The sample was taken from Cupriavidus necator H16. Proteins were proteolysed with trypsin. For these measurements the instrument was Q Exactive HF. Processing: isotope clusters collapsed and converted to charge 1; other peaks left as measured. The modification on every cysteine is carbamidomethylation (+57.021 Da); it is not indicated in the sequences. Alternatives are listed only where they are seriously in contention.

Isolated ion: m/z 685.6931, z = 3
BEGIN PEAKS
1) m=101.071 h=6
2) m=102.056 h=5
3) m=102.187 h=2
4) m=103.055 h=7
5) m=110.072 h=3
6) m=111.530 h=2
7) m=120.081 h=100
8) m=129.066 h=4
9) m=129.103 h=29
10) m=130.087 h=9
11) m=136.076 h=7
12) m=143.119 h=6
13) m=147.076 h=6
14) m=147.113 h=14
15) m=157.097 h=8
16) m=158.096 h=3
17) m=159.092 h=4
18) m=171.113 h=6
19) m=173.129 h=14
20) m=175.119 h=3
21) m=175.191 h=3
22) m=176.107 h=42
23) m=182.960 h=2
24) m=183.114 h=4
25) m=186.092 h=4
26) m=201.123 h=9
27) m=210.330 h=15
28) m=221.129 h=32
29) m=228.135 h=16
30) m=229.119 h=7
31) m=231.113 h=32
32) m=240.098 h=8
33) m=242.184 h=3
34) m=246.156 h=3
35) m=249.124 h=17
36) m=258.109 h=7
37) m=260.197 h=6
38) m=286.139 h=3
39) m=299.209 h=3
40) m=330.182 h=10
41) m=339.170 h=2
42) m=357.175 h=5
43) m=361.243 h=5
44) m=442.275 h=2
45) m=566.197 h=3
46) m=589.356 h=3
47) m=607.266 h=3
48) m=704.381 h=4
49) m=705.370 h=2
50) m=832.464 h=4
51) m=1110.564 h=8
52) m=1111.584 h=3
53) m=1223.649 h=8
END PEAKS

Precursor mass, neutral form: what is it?
Using (m/z − 1.00728) × 3, the mass is 2054.057 Da.

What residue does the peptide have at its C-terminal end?
K, lysine.

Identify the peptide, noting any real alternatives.
FTVAGVEQIDYKDLDTLK, 0.99

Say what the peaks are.
120.081 is imm(F), 231.113 is b2-H2O, 221.129 is a2, 129.103 is y1-H2O, 249.124 is b2, 228.135 is internal VAG, 173.129 is internal TV-CO, 147.113 is y1, 330.182 is b3-H2O, 201.123 is internal TV, 130.087 is y1-NH3, 1110.564 is y9, 1223.649 is y10, 240.098 is internal EQ-H2O, 157.097 is internal GV, 258.109 is internal EQ, 136.076 is imm(Y), 229.119 is internal VE, 143.119 is internal VA-CO, 101.071 is imm(Q), 260.197 is y2, 171.113 is internal VA, 357.175 is internal VEQ, 102.056 is imm(E), 361.243 is y3, 183.114 is internal TV-H2O, 129.066 is internal AG, 704.381 is y6, 832.464 is y7, 286.139 is internal GVE, 589.356 is y5, 242.184 is y2-H2O

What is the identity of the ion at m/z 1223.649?
The peak at m/z 1223.649 is y10: the last 10 residues (IDYKDLDTLK), charge 1+.

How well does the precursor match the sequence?
Against the calculated m/z of 685.6930, the error is +0.1 ppm.

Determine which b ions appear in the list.
b2.